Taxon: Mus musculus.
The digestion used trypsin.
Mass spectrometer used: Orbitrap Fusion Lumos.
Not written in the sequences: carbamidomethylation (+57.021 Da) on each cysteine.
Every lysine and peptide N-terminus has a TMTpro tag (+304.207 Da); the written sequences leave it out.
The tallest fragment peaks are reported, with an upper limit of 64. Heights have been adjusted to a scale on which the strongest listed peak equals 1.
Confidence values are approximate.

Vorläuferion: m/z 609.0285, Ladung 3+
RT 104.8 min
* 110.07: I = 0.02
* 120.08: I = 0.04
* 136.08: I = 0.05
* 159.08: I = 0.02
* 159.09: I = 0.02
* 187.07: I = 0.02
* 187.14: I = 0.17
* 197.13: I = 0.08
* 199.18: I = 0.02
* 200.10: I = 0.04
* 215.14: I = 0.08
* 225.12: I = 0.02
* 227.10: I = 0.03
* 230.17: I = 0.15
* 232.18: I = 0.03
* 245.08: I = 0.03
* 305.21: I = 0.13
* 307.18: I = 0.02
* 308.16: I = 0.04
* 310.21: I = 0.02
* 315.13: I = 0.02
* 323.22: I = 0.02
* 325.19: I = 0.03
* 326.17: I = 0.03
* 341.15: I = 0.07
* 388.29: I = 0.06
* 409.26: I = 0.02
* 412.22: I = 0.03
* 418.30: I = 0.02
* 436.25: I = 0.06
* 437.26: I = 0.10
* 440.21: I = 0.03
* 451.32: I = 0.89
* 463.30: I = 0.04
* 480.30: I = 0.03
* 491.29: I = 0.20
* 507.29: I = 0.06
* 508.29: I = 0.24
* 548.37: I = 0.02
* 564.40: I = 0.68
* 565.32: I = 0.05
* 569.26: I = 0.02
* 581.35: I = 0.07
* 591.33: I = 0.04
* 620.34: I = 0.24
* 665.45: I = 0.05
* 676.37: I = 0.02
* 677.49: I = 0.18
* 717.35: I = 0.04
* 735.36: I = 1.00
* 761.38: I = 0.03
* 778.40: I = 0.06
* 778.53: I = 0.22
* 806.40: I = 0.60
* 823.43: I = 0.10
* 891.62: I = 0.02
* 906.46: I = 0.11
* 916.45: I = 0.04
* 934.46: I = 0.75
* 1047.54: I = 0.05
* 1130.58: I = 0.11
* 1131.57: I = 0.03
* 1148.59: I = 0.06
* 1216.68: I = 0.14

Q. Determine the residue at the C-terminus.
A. It is lysine (K).

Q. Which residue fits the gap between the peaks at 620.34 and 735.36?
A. The gap amounts to 115.02; the matching residue is aspartate (D) at residue mass 115.03.

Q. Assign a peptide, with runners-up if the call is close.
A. WEDAQITLLK (99%)

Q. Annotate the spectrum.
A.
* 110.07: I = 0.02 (?)
* 120.08: I = 0.04 (?)
* 136.08: I = 0.05 (?)
* 159.08: I = 0.02 (internal DA-CO)
* 159.09: I = 0.02 (imm W)
* 187.07: I = 0.02 (internal DA)
* 187.14: I = 0.17 (internal IT-CO)
* 197.13: I = 0.08 (internal IT-H2O)
* 199.18: I = 0.02 (?)
* 200.10: I = 0.04 (internal AQ)
* 215.14: I = 0.08 (internal IT)
* 225.12: I = 0.02 (?)
* 227.10: I = 0.03 (?)
* 230.17: I = 0.15 (?)
* 232.18: I = 0.03 (?)
* 245.08: I = 0.03 (internal ED)
* 305.21: I = 0.13 (cleaved tag)
* 307.18: I = 0.02 (?)
* 308.16: I = 0.04 (?)
* 310.21: I = 0.02 (?)
* 315.13: I = 0.02 (internal DAQ)
* 323.22: I = 0.02 (?)
* 325.19: I = 0.03 (?)
* 326.17: I = 0.03 (?)
* 341.15: I = 0.07 (?)
* 388.29: I = 0.06 (?)
* 409.26: I = 0.02 (?)
* 412.22: I = 0.03 (?)
* 418.30: I = 0.02 (?)
* 436.25: I = 0.06 (?)
* 437.26: I = 0.10 (?)
* 440.21: I = 0.03 (?)
* 451.32: I = 0.89 (y1)
* 463.30: I = 0.04 (a1)
* 480.30: I = 0.03 (?)
* 491.29: I = 0.20 (b1)
* 507.29: I = 0.06 (?)
* 508.29: I = 0.24 (?)
* 548.37: I = 0.02 (?)
* 564.40: I = 0.68 (y2)
* 565.32: I = 0.05 (?)
* 569.26: I = 0.02 (?)
* 581.35: I = 0.07 (?)
* 591.33: I = 0.04 (?)
* 620.34: I = 0.24 (b2)
* 665.45: I = 0.05 (?)
* 676.37: I = 0.02 (?)
* 677.49: I = 0.18 (y3)
* 717.35: I = 0.04 (b3-H2O)
* 735.36: I = 1.00 (b3)
* 761.38: I = 0.03 (?)
* 778.40: I = 0.06 (a4)
* 778.53: I = 0.22 (y4)
* 806.40: I = 0.60 (b4)
* 823.43: I = 0.10 (?)
* 891.62: I = 0.02 (y5)
* 906.46: I = 0.11 (a5)
* 916.45: I = 0.04 (b5-H2O)
* 934.46: I = 0.75 (b5)
* 1047.54: I = 0.05 (b6)
* 1130.58: I = 0.11 (b7-H2O)
* 1131.57: I = 0.03 (b7-NH3)
* 1148.59: I = 0.06 (b7)
* 1216.68: I = 0.14 (?)

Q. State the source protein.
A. Sorting nexin-2 (Snx2, Q9CWK8), residues 417 to 426.

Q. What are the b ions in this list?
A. b1, b2, b3, b4, b5, b6 and b7.